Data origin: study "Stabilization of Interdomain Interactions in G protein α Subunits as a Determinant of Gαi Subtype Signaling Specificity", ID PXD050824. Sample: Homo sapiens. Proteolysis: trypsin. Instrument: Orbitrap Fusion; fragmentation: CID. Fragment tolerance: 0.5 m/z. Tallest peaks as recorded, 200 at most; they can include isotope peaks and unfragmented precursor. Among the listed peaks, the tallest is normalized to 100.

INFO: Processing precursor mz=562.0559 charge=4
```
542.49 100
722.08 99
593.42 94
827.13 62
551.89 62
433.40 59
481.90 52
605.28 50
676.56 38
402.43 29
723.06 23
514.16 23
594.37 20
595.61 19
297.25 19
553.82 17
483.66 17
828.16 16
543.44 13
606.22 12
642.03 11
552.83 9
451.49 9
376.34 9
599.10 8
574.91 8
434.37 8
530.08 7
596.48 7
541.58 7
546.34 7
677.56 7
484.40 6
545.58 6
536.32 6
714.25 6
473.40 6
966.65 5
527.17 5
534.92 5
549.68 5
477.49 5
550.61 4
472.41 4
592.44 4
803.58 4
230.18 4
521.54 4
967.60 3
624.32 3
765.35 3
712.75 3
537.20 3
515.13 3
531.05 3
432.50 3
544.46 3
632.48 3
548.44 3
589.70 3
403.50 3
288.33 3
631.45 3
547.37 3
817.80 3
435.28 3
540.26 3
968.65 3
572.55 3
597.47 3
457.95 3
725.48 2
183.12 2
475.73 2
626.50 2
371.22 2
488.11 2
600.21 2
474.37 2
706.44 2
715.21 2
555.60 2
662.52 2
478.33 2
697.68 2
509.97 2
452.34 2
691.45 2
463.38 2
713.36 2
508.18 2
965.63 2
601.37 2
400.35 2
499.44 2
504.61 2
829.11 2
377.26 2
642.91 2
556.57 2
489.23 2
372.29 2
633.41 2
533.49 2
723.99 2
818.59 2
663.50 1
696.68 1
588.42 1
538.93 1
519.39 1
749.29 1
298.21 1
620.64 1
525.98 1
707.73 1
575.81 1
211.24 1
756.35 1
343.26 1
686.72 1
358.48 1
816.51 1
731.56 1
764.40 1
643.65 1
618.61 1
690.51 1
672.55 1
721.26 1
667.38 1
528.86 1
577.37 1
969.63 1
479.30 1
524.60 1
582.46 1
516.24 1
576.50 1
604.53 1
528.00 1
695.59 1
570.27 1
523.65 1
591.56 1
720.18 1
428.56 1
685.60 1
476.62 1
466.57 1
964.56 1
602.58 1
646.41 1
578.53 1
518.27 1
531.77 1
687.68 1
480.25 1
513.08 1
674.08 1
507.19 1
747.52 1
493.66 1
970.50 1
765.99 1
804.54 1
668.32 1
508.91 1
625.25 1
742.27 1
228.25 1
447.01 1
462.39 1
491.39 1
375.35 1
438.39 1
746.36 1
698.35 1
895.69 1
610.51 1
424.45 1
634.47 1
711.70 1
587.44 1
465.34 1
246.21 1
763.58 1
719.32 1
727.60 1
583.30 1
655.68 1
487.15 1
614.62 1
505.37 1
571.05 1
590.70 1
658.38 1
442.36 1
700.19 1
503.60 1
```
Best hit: [TMT6plex]-IHTGERPYVC[Carbamidomethyl]PLC[Carbamidomethyl]GK[TMT6plex]
Match confidence: 0.98
Mods: a TMT 6/10/11-plex tag on the N-terminus, carbamidomethylation on C10, carbamidomethylation on C13 and a TMT 6/10/11-plex tag on K15
Theoretical neutral mass: 2244.1913 Da
Organism: Homo sapiens
Residues the ladder does not order: I1-V9
Marked peaks:
297.25 y3^2
376.34 y1
377.26 y1 isotope
402.43 y5^2
433.40 y2
434.37 y2 isotope
481.90 b10^3
514.16 b11^3
551.89 b12^3
593.42 y3
594.37 y3 isotope
605.28 b13^3
642.03 b9^2
706.44 y4
722.08 b10^2
803.58 y5
804.54 y5 isotope
827.13 b12^2